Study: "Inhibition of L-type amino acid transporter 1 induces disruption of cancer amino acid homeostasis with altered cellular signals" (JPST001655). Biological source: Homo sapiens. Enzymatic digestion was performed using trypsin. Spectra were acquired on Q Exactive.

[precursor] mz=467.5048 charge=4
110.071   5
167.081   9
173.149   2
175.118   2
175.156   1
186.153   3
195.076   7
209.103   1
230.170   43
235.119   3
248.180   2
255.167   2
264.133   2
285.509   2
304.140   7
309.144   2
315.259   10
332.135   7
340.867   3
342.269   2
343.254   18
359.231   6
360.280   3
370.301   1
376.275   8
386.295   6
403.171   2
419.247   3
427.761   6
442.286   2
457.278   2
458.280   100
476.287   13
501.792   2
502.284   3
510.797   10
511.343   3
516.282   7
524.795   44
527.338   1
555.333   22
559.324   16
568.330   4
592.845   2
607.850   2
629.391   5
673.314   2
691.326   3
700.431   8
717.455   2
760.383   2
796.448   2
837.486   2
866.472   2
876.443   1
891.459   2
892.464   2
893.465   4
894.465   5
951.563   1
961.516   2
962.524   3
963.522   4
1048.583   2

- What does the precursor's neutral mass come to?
  It comes to 1865.990 Da, via (m/z − 1.00728) × 4.

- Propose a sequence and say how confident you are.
  [TMT6plex]-LDPPPS[Phospho]PHANRK[TMT6plex]
Confidence in the match: 99%
Not ruled out: none found

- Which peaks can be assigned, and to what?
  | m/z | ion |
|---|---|
| 110.07 | immonium H |
| 209.10 | int(HA) |
| 230.17 | intact tag |
| 235.12 | int(PH) |
| 285.51 | y5+++ |
| 315.26 | a1 |
| 343.25 | b1 |
| 359.23 | y4++ |
| 376.28 | y1 |
| 419.25 | y5-NH3++ |
| 427.76 | y5++ |
| 458.28 | b2 |
| 476.29 | y6++ |
| 510.80 | y7-H3PO4++ |
| 527.34 | a3 |
| 555.33 | b3 |
| 559.32 | y8-H3PO4++ |
| 607.85 | y9-H3PO4++ |
| 629.39 | y3-NH3 |
| 700.43 | y4-NH3 |
| 717.46 | y4 |
| 837.49 | y5-NH3 |
| 951.56 | y6 |

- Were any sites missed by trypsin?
  1, after R11.

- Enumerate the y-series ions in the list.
  y1, y4, y5 and y6.

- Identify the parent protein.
  Arf-GAP with GTPase, ANK repeat and PH domain-containing protein 1 (AGAP1, Q9UPQ3), residues 516 to 527.